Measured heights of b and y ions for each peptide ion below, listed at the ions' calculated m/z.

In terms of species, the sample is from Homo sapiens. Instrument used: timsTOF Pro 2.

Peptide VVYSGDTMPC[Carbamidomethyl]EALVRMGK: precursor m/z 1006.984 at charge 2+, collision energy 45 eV
491.28 86 y4
590.34 66 y5
722.34 69 b7
774.47 76 y7
853.38 26 b8
1160.59 84 y10
1291.63 100 y11
1522.69 47 b14

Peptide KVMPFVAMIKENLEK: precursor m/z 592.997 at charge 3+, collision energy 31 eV
359.21 51 b3
456.26 54 b4
503.28 32 y4
694.88 61 b12^2+
709.89 100 y12^2+
760.42 46 y6
824.94 52 y14^2+
873.50 41 y7
904.48 71 b8
1004.54 53 y8
1075.58 41 y9

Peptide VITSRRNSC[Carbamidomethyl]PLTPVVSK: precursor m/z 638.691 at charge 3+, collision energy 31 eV
234.14 84 y2
333.21 25 y3
529.33 67 y5
679.37 48 y12^2+
693.37 60 b12^2+
741.90 60 b13^2+
791.43 75 b14^2+
827.48 100 b7
840.96 80 b15^2+
884.48 65 b16^2+

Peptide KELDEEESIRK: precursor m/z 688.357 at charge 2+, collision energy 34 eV
486.26 100 b4
744.34 37 b6
890.46 92 y7
1118.57 90 y9
1247.61 41 y10

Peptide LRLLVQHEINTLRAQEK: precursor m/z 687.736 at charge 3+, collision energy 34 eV
276.16 46 y2
383.28 55 b3
430.78 57 b7^2+
475.25 82 y4
480.27 54 y8^2+
495.30 100 b8^2+
536.81 16 y9^2+
551.84 83 b9^2+
595.43 90 b5
608.86 73 b10^2+
631.35 47 y5
659.39 98 b11^2+
669.86 71 y11^2+
715.93 63 b12^2+
723.49 57 b6
744.44 52 y6
783.42 78 y13^2+
793.98 57 b13^2+
829.50 24 b14^2+
839.97 75 y14^2+
845.48 45 y7
860.55 36 b7
893.53 53 b15^2+
958.05 56 b16^2+
959.53 46 y8
1072.61 51 y9
1201.65 18 y10

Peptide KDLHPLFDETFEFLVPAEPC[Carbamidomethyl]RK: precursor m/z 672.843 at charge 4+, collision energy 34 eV
280.65 62 y4^2+
352.71 33 b6^2+
380.69 31 y6^2+
426.24 41 b7^2+
429.22 40 y7^2+
478.75 46 y8^2+
483.76 39 b8^2+
494.27 64 b4
535.29 42 y9^2+
548.28 46 b9^2+
560.30 48 y4
591.32 20 b5
598.80 50 b10^2+
608.83 29 y10^2+
672.34 36 b11^2+
673.35 44 y11^2+
689.34 56 y5
704.41 30 b6
736.86 79 b12^2+
746.88 37 y12^2+
760.38 32 y6
797.41 35 y13^2+
810.39 36 b13^2+
851.48 29 b7
857.43 100 y7
866.93 28 b14^2+
919.44 34 y15^2+
956.50 48 y8
966.50 24 b8
1049.52 23 y17^2+
1069.58 8 y9
1095.55 12 b9
1113.56 21 b19^2+
1196.59 17 b10
1216.65 33 y10
1472.71 19 b12

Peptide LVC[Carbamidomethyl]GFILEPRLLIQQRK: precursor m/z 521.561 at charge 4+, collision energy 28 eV
373.19 59 b3
559.33 48 y4
576.37 100 y9^2+
577.28 31 b5
640.89 47 y10^2+
697.44 45 y11^2+
753.98 61 y12^2+
827.51 52 y13^2+
856.02 62 y14^2+
936.04 36 y15^2+

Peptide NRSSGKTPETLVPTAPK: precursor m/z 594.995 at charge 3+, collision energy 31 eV
244.17 69 y2
315.20 57 y3
366.19 54 b7^2+
445.22 100 b4
513.30 71 y5
526.80 89 y10^2+
577.33 18 y11^2+
586.31 90 b11^2+
612.37 65 y6
630.33 49 b6
635.84 65 b12^2+
641.37 22 y12^2+
725.46 53 y7
731.38 73 b7
734.89 15 b14^2+
826.50 39 y8
955.55 46 y9
1052.60 32 y10

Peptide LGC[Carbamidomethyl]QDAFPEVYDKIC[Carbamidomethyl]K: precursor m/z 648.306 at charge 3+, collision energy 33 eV
307.14 47 y2
331.14 42 b3
413.71 4 y6^2+
420.23 19 y3
463.24 37 y7^2+
548.32 52 y4
574.23 38 b5
576.29 81 y9^2+
645.27 39 b6
649.83 100 y10^2+
663.35 50 y5
685.34 54 y11^2+
742.86 67 y12^2+
792.33 35 b7
806.89 42 y13^2+
826.41 60 y6
886.90 52 y14^2+
889.39 47 b8
915.41 56 y15^2+
925.48 44 y7
1018.43 22 b9
1054.52 22 y8
1151.58 46 y9
1298.64 12 y10